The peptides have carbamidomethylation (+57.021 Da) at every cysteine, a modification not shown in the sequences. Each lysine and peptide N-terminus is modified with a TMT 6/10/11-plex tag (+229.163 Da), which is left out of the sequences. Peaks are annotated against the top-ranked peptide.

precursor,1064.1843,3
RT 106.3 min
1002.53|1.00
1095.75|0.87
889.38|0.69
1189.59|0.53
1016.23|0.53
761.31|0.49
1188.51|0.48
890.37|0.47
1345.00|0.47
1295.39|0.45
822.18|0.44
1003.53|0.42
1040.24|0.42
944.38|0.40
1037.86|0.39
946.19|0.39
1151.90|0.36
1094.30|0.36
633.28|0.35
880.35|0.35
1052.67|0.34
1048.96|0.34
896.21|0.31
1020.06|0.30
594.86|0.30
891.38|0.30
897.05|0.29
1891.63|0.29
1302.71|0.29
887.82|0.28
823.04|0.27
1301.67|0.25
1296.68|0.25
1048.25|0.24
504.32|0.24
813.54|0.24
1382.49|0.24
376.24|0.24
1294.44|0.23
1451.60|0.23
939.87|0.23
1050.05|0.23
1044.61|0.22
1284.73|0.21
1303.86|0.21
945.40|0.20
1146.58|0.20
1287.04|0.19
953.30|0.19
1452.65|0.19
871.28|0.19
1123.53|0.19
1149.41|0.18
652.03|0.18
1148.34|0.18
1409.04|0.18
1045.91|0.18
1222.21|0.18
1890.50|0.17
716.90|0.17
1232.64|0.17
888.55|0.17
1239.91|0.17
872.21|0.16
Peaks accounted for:
ion	m/z
y1	376.24
y2	504.32
y7²⁺	594.86
y3	633.28
y9²⁺	716.90
y4	761.31
y11²⁺	822.18
b13²⁺	880.35
y5	889.38
y5+i	890.37
y13-H2O²⁺	939.87
b15-H3PO4²⁺	953.30
y6	1002.53
y6+i	1003.53
b16-H3PO4²⁺	1045.91
y16²⁺	1123.53
b17²⁺	1151.90
y7	1188.51
b9	1294.44
y8	1301.67
Hits:
- TVEEEESNFSS(+79.97)PLMLWLQQEQK, moderate, 70%
- TVEEEESNFS(+79.97)SPLMLWLQQEQK, very weak, 15%
- TVEEEES(+79.97)NFSSPLMLWLQQEQK, very weak, 10%
Positional isomers that this scan does not fully resolve.
Protein match: Histone-lysine N-methyltransferase 2A (KMT2A, Q03164); Residues: 3634-3655; Protein's organism: Homo sapiens

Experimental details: The sample is from Homo sapiens. Conditions of this sample: strain: HEK293T; material: cells; extract: phosphopeptide enrichment (Fe-NTA); fraction: 6. The peptides come from proteins digested with trypsin. Instrument and fragmentation method: Orbitrap Fusion Lumos, CID. Fragment m/z values are accurate only to about 0.5.